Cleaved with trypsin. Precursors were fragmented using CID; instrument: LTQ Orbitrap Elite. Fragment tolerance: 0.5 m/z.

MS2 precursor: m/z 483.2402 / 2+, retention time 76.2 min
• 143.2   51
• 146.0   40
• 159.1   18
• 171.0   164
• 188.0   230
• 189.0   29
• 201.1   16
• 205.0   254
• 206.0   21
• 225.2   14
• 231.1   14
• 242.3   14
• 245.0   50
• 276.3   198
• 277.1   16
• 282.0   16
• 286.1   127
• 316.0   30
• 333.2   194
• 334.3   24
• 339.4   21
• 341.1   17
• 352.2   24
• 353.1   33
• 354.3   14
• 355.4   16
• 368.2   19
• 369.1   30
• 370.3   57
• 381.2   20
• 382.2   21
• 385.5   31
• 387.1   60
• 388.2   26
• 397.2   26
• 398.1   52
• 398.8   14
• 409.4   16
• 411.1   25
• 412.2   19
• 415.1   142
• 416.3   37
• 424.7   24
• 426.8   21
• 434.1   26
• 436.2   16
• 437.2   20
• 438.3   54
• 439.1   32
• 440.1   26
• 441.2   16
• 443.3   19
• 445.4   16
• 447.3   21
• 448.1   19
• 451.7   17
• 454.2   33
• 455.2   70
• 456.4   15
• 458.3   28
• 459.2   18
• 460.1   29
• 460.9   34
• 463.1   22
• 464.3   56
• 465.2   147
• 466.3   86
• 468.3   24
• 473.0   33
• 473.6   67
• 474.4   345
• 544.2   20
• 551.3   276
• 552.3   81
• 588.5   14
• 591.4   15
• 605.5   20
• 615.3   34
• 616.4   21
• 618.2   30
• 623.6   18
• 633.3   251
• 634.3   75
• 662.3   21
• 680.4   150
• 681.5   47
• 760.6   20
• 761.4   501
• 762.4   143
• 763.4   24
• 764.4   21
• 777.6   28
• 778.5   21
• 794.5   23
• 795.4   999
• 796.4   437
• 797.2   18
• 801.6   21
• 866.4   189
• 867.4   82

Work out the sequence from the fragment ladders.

Precursor m/z 483.2402, charge 2+, neutral mass 964.466 Da.

From a start of water plus a proton (19.018), the y ions read from the C-terminal end:
y1 205.0: +186.0 = W
y2 333.2: +128.2 = K/Q
y4 551.3: +218.1 = possibly A + F, or A + M(+15.99), or M + S (order not shown)
y5 680.4: +129.1 = E
y6 795.4: +115.0 = D
y7 866.4: +71.0 = A
Last y ion to MH+: 99.1 = V

From a start of one proton (1.007), the b ions read from the N-terminal end:
b2 171.0: +170.0 = possibly A + V, or G + L/I (order not shown)
b3 286.1: +115.1 = D
b4 415.1: +129.0 = E
b6 633.3: +218.2 = possibly A + F, or A + M(+15.99), or M + S (order not shown)
b7 761.4: +128.1 = K/Q
Subtracting water and the last b ion from MH+: 186.1 = W

Result: VADE<218.2>(K/Q)W, incomplete where a mass is shown.

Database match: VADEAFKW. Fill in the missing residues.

AF accounts for the 218.2 gap (calc. 218.106).
Calculated mass 964.465 Da; observed 964.466 Da.

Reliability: very strong, 99%
Identified fragments:
| m/z | ion |
|---|---|
| 205.0 | y1 |
| 333.2 | y2 |
| 551.3 | y4 |
| 276.3 | y4^2+ |
| 680.4 | y5 |
| 795.4 | y6 |
| 866.4 | y7 |
| 171.0 | b2 |
| 286.1 | b3 |
| 415.1 | b4 |
| 633.3 | b6 |
| 761.4 | b7 |
| 662.3 | y5-H2O |
| 397.2 | b4-H2O |
| 468.3 | b5-H2O |
| 615.3 | b6-H2O |
| 143.2 | a2 |
| 387.1 | a4 |
| 474.4 | prec-H2O^2+ |
| 552.3 | y4 13C |
| 634.3 | b6 13C |
| 681.5 | y5 13C |
| 762.4 | b7 13C |
| 796.4 | y6 13C |
| 867.4 | y7 13C |